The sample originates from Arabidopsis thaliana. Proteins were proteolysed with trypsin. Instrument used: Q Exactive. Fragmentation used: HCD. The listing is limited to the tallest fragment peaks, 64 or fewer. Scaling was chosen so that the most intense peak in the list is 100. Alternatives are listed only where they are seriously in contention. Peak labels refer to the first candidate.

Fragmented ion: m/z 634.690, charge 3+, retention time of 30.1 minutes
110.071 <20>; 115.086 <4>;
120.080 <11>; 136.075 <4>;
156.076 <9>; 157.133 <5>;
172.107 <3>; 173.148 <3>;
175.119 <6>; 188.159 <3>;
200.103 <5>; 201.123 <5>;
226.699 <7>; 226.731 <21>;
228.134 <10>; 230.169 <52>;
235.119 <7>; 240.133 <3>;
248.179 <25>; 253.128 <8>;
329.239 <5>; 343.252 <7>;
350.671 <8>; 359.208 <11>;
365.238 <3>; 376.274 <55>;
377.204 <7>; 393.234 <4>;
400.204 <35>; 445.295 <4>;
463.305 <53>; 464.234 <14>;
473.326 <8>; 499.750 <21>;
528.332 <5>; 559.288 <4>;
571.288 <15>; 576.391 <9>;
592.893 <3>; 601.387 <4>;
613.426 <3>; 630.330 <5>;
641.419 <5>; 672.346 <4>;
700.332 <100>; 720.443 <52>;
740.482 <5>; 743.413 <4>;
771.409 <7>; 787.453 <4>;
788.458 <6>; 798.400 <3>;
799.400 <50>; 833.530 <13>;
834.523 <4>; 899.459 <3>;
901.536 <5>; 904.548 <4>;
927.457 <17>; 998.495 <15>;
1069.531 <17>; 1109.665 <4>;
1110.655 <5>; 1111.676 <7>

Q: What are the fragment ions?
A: 172.107 [QA-CO internal]; 200.103 [QA internal]; 201.123 [IS internal]; 228.134 [VQ internal]; 230.169 [intact tag]; 359.208 [b1]; 376.274 [y1]; 445.295 [y2-H2O]; 463.305 [y2]; 571.288 [b3]; 576.391 [y3]; 672.346 [a4]; 700.332 [b4]; 720.443 [y5]; 771.409 [a5]; 799.400 [b5]; 833.530 [y6]; 834.523 [y6 isotope]; 899.459 [a6]; 927.457 [b6]; 998.495 [b7]; 1069.531 [b8]

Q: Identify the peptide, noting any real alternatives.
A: (tmt)-EPDEVQAAISGISK(tmt) - 99%

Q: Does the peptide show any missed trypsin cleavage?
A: The peptide contains none.

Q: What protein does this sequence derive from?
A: AAA+ ATPase domain-containing protein (At4g27680, A0A178V5Z4), residues 359 to 372 (other genes whose proteins hold it: 2).